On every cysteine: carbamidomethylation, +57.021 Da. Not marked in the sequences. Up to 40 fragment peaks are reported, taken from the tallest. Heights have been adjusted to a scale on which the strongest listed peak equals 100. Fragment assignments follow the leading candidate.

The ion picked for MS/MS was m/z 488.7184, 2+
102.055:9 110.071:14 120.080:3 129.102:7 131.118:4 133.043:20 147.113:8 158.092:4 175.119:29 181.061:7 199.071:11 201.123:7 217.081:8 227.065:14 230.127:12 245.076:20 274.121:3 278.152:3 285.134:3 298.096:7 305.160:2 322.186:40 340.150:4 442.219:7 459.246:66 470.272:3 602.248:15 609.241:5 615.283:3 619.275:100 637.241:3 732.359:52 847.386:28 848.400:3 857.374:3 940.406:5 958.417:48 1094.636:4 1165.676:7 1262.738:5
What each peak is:
y1 +R: 175.12
y2 +F: 322.19
y3 +H: 459.25
y4 +C: 619.28
y5 +L: 732.36
y6 +D: 847.39
b2 +ED: 245.08
y1-NH3: 158.09
y2-NH3: 305.16
y3-NH3: 442.22
y4-NH3: 602.25
b2-H2O: 227.07
b3-H2O: 340.15
b5-H2O: 637.24
a1: 102.06
a2: 217.08
internal-LC: 274.12
internal-HF: 285.13
internal-CH: 298.10
imm H: 110.07
imm F: 120.08
imm C(cam): 133.04
Assignment: EDLCHFR
Probability: 0.99
Next best: n/a
Monoisotopic mass: 975.4233 Da | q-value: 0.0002 | Order taken from the database: none

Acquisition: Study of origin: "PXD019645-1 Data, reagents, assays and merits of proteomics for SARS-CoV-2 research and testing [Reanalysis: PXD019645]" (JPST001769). Proteolysis was carried out with trypsin. Acquisition instrument: Orbitrap Fusion Lumos.